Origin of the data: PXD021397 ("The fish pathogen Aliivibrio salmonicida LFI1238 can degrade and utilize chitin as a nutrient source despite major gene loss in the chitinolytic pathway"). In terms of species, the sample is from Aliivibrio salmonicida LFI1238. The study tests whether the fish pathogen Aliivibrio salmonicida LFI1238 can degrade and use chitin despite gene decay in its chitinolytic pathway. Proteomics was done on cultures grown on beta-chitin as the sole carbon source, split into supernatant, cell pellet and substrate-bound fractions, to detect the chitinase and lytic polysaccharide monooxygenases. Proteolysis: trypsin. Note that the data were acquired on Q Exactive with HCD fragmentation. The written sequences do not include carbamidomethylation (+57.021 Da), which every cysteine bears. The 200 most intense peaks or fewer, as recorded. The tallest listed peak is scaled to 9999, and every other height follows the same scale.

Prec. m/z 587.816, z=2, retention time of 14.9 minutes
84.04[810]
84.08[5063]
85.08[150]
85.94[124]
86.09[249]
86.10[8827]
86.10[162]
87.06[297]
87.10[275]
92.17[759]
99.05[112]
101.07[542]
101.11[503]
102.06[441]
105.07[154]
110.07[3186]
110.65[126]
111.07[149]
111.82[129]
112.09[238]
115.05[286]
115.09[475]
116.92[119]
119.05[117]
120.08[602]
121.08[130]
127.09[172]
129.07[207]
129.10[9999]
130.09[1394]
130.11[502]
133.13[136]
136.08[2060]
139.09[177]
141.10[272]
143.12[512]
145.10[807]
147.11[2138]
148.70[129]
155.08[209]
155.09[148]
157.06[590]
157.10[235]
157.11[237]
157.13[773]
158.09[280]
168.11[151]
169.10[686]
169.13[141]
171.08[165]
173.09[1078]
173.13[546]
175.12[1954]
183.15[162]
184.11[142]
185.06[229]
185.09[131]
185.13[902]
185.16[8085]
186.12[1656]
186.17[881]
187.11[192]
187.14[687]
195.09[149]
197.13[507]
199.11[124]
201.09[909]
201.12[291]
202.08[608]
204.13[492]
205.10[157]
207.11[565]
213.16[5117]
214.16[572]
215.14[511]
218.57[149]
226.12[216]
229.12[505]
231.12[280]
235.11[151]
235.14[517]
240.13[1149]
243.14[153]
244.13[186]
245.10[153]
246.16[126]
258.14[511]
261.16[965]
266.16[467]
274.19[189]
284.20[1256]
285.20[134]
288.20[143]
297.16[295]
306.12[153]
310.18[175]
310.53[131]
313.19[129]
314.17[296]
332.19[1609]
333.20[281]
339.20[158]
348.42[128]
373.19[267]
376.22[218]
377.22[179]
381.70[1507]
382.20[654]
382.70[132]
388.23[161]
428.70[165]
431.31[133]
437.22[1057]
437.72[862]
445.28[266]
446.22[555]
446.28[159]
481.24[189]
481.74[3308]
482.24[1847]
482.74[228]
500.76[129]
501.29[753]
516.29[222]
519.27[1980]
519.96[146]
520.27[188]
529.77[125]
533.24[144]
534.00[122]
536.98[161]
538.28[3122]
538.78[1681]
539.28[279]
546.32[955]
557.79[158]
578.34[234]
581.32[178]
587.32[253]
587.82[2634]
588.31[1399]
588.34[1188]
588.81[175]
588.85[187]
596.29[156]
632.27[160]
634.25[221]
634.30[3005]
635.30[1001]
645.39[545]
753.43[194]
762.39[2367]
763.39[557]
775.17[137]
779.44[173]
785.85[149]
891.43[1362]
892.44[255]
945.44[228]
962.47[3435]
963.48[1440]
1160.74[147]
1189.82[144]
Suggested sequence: VLAEKDMNVR [near certain]
Mods: none
Formula: C49H87N15O16S
Calculated mass: 1173.6176 Da
Species: Aliivibrio salmonicida
Fragment ions: [(175.12, "y1 +R"), (274.19, "y2 +V"), (388.23, "y3 +N"), (519.27, "y4 +M"), (634.30, "y5 +D"), (762.39, "y6 +K"), (381.70, "y6++"), (891.43, "y7 +E"), (446.22, "y7++"), (962.47, "y8 +A"), (481.74, "y8++"), (538.28, "y9++ +L"), (213.16, "b2 +VL"), (284.20, "b3 +A"), (500.76, "b9++"), (157.11, "y1-H2O"), (158.09, "y1-NH3"), (373.19, "y6-NH3++"), (437.22, "y7-H2O++"), (945.44, "y8-NH3"), (185.16, "a2"), (587.82, "parent++"), (157.13, "int. LA-CO"), (173.09, "int. AE-CO"), (185.13, "int. LA"), (201.09, "int. AE"), (240.13, "int. EK-H2O"), (244.13, "int. KD"), (258.14, "int. EK"), (314.17, "int. LAE"), (84.04, "imm E-H2O"), (84.08, "imm K-NH3"), (86.10, "imm L/I"), (87.06, "imm N"), (101.11, "imm K"), (102.06, "imm E"), (112.09, "imm R-NH3"), (85.08, "imm K-NH3 M+1"), (87.10, "imm L/I M+1"), (186.17, "a2 M+1"), (214.16, "b2 M+1"), (285.20, "b3 M+1"), (382.20, "y6++ M+1"), (382.70, "y6++ M+2"), (437.72, "y7-H2O++ M+1"), (482.24, "y8++ M+1"), (482.74, "y8++ M+2"), (520.27, "y4 M+1"), (538.78, "y9++ M+1"), (539.28, "y9++ M+2"), (588.31, "parent++ M+1"), (588.81, "parent++ M+2"), (635.30, "y5 M+1"), (763.39, "y6 M+1"), (892.44, "y7 M+1"), (963.48, "y8 M+1")]
Probable co-eluting peptide: SNGKHKVEAYVTIAGGK (3+, m/z 586.99): y1 147.11, b2 202.08, y2 204.13, y3 261.16, y4 332.19, y5 445.28, y6 546.32, y7 645.39